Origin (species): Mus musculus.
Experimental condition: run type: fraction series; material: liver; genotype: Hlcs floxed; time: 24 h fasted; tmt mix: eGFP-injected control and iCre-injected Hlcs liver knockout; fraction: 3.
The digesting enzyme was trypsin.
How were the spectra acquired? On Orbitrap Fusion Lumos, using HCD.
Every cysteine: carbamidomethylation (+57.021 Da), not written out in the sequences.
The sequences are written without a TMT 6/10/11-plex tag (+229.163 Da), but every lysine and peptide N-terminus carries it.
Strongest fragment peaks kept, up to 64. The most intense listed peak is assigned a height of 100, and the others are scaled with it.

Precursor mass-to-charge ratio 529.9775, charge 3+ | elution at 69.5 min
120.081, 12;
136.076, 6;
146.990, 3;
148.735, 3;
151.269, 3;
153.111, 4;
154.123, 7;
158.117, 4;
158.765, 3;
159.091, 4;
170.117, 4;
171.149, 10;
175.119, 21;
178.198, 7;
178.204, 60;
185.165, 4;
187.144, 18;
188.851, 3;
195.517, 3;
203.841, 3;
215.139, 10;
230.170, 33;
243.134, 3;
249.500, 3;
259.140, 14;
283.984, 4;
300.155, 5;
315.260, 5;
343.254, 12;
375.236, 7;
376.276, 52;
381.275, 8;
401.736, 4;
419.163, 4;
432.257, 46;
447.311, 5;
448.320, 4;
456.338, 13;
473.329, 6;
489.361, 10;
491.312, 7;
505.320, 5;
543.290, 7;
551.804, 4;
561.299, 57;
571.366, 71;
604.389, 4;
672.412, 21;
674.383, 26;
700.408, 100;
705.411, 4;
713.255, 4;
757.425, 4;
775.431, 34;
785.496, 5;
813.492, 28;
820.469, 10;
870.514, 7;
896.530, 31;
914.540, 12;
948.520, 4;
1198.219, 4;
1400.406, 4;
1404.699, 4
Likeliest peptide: LLDELTLEGVTR 0.99
Molecular formula: C67[13C]4H123N16[15N]O23
Calculated mass: 1586.9082 Da
Cleavages seen: 10 of 11
From protein: NAD-dependent protein deacetylase sirtuin-2 (Sirt2, Q8VDQ8)
Stretches of unproven order: V10-T11
Explained peaks: 175.119 (y1), 187.144 (internal-LT-CO), 215.139 (internal-LT), 230.170 (whole tag), 243.134 (internal-EL), 259.140 (y2-NH3), 300.155 (internal-LEG), 315.260 (a1), 343.254 (b1), 375.236 (y3), 432.257 (y4), 456.338 (b2), 543.290 (y5-H2O), 561.299 (y5), 571.366 (b3), 672.412 (a4), 674.383 (y6), 700.408 (b4), 757.425 (y7-H2O), 775.431 (y7), 785.496 (a5), 813.492 (b5), 896.530 (b6-H2O), 914.540 (b6)